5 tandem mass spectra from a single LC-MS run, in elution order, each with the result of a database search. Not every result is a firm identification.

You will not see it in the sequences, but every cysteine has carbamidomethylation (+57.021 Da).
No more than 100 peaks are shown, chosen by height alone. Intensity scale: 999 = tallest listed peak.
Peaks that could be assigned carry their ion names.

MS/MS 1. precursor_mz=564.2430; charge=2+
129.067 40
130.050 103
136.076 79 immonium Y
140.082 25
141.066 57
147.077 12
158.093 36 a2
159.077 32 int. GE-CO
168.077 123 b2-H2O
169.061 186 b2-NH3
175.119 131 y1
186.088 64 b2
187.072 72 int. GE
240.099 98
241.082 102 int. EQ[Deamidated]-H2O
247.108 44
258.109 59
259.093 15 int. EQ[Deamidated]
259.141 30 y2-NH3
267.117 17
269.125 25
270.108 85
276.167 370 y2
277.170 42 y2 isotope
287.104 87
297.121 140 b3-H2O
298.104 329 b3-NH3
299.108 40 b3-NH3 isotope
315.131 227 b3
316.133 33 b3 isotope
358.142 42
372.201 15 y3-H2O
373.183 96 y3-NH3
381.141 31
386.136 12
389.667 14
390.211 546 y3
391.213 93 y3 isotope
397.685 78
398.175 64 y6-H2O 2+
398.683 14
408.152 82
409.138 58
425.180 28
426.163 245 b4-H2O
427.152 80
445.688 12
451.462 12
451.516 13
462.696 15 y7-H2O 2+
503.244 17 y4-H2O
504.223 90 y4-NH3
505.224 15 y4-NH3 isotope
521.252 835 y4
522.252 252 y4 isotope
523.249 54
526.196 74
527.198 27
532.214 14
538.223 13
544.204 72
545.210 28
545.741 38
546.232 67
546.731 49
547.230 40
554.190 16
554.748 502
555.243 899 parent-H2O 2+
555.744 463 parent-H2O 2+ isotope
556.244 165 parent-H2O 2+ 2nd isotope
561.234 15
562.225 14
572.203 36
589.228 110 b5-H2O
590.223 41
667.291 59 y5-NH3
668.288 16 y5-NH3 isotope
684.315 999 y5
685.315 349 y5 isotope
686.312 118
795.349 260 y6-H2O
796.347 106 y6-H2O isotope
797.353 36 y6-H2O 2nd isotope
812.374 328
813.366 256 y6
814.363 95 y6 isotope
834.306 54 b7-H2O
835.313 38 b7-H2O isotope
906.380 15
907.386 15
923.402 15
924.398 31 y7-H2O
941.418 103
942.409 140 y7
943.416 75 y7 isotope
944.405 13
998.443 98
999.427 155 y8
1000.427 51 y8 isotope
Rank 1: QGEQ[Deamidated]YMNTR
Estimated confidence: 70%
Also possible: QGEQYMNTR picked at isotope +1 30%
Taxon: Homo sapiens

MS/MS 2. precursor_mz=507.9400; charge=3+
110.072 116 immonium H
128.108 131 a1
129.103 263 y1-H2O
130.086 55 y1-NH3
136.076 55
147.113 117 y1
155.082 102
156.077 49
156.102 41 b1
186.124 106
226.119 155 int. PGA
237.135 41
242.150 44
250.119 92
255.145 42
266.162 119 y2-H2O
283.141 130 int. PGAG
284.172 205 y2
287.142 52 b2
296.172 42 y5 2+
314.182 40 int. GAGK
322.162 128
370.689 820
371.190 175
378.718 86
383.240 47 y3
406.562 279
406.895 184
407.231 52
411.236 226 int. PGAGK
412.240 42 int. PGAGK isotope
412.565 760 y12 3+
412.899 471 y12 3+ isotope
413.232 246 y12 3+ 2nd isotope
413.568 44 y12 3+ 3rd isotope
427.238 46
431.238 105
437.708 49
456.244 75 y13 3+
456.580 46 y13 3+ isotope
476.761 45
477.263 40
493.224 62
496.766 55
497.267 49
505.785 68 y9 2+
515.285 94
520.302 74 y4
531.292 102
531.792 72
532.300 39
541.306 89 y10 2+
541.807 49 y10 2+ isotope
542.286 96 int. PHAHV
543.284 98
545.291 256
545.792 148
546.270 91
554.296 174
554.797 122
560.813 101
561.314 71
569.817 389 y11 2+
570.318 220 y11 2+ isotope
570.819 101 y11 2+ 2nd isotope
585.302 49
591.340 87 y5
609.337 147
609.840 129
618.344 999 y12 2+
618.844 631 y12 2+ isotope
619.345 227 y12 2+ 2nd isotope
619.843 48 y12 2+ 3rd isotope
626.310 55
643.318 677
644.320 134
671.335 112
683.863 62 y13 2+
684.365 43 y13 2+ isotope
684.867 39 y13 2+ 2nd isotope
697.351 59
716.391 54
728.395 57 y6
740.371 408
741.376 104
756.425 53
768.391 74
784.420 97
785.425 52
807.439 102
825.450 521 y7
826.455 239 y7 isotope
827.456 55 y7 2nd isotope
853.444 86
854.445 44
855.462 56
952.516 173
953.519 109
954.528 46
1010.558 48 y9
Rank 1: [Acetyl]-IMPGAGKPHAHVHK
Estimated confidence: 90%
Monoisotopic mass: 1520.8034 Da | Taxon: Homo sapiens

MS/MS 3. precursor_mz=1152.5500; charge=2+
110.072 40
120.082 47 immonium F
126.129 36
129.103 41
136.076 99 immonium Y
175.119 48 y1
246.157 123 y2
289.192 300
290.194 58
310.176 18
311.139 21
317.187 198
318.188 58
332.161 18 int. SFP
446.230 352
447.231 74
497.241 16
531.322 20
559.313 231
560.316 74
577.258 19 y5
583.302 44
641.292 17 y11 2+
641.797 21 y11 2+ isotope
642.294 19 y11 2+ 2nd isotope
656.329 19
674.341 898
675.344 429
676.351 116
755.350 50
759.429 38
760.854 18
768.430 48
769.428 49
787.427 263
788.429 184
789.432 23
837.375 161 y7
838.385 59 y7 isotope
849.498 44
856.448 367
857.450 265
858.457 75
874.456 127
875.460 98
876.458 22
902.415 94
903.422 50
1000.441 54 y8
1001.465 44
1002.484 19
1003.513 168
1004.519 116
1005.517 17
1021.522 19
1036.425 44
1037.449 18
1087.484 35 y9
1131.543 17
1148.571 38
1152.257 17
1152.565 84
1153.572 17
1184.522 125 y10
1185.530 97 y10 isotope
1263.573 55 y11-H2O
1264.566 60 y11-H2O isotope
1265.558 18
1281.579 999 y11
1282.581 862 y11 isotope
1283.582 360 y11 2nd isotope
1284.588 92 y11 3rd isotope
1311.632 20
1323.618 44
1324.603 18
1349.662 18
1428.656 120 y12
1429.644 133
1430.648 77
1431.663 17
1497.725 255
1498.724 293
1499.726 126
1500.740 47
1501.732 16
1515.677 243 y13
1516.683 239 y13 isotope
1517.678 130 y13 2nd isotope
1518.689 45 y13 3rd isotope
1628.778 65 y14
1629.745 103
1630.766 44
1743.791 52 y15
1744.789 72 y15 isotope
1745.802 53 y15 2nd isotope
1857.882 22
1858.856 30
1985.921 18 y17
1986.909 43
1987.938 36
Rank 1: [Acetyl]-LYELDISFPPSYPYSEDAR
Estimated confidence: 90%
Monoisotopic mass: 2303.0634 Da | Taxon: Homo sapiens

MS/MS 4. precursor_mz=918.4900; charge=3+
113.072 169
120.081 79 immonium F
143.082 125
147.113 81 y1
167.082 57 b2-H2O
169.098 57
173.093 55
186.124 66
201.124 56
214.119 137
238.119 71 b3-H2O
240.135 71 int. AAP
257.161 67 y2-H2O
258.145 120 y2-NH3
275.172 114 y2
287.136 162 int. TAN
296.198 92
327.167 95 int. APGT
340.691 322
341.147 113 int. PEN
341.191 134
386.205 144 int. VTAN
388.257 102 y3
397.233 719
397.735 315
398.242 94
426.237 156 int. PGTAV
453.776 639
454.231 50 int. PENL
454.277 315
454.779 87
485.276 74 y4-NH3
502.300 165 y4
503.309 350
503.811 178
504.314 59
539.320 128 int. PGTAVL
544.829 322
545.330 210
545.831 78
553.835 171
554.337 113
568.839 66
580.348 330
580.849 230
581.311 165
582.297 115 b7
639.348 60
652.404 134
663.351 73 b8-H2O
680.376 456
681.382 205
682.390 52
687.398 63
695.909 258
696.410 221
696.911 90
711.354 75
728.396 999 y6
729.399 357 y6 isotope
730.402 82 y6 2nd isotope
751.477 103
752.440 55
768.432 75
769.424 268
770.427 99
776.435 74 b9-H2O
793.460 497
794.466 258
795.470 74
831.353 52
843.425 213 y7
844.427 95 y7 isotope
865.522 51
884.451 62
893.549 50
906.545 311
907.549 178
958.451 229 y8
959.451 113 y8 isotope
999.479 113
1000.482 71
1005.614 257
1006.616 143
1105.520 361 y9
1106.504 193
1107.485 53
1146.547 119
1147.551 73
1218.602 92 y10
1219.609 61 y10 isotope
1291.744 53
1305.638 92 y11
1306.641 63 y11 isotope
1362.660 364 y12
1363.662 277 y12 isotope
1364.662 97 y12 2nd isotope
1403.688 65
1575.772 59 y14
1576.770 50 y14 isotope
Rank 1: [Acetyl]-AAAPGTAVLLVTANVGSLFDDPENLQK
Estimated confidence: 99%
Monoisotopic mass: 2752.4283 Da | Taxon: Homo sapiens

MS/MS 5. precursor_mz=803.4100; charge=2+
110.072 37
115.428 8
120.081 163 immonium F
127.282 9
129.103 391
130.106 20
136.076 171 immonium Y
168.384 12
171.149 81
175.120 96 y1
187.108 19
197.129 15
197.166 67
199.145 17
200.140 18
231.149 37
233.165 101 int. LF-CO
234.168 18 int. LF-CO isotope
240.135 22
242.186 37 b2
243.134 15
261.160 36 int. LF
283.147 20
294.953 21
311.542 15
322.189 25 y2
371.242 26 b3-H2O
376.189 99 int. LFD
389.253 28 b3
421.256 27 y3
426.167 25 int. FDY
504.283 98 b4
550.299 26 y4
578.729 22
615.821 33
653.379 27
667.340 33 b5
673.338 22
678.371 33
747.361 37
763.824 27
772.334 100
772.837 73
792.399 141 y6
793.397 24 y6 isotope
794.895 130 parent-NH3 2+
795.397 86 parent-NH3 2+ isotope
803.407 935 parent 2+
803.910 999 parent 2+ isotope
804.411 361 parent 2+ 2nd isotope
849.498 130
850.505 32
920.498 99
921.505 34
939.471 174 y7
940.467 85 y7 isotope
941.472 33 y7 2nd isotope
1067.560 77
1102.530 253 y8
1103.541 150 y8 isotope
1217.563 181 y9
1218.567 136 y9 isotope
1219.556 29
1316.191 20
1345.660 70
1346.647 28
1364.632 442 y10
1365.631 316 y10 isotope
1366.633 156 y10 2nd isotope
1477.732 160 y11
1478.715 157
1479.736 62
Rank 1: KLFDYFNQEVFR
Estimated confidence: 99%
Monoisotopic mass: 1604.7987 Da | Taxon: Homo sapiens

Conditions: Taxonomy: Homo sapiens. The proteins underwent trypsin digestion. The fragmentation method was HCD.